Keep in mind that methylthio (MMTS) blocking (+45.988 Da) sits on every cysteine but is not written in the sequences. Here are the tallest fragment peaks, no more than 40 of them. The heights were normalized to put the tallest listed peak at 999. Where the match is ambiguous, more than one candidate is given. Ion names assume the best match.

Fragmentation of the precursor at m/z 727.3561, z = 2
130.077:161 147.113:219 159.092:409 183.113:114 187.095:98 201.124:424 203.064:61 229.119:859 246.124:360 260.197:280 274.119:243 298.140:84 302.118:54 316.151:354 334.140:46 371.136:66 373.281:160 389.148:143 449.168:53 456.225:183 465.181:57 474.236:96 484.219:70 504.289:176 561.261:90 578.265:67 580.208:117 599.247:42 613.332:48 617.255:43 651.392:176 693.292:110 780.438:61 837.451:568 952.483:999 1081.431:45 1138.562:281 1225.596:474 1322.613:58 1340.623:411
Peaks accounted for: y1 at 147.113 | immonium W at 159.092 | a2 at 201.124 | b2 at 229.119 | int(SW-CO) at 246.124 | y2 at 260.197 | int(SW) at 274.119 | b3-H2O at 298.140 | b3 at 316.151 | int(GEF) at 334.140 | int(DSW-H2O) at 371.136 | y3 at 373.281 | int(DSW) at 389.148 | int(DGEF) at 449.168 | int(GEFM) at 465.181 | b4-H2O at 484.219 | b5-H2O at 599.247 | b5 at 617.255 | y5 at 651.392 | y6 at 780.438 | y7 at 837.451 | y8 at 952.483 | b9 at 1081.431 | y9 at 1138.562 | y10 at 1225.596 | y11-H2O at 1322.613 | y11 at 1340.623
Candidates:
* IDSWDGEFMIIK 99%
Elemental formula: C67H100N14O20S
Error: +1.2 ppm
Share of listed intensity explained: 84%
Backbone bonds with an ion: 10 of 11
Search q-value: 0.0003
Observed mass: 1452.698 Da
Order not shown by the fragments: F8-M9

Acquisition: The sample is from Paramecium triaurelia. Recorded for this sample: strain: 51; material: whole cells; time: about 1.5 h before onset of autogamy; extract: anti-FLAG immunoprecipitation. The proteins were cleaved with trypsin. Tandem mass spectra were obtained on LTQ Orbitrap Elite.